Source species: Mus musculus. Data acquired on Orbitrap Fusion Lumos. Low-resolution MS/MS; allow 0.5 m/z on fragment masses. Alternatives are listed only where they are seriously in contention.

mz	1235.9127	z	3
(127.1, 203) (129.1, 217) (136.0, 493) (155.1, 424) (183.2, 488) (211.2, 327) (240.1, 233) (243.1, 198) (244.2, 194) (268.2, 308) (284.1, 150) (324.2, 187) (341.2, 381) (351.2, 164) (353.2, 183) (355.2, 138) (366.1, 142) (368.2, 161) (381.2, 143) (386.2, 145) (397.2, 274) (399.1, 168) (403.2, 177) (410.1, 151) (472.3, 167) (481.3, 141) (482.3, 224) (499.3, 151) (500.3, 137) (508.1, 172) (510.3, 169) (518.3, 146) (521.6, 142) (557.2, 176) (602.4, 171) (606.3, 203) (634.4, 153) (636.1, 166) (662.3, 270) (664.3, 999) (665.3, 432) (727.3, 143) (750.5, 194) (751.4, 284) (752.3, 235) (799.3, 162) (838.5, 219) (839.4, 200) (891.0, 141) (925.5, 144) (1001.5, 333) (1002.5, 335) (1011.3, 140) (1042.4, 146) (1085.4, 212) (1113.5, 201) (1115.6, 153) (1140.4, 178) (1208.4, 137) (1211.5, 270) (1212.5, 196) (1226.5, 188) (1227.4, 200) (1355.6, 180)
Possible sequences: no confident match
Precursor neutral mass: 3704.716 Da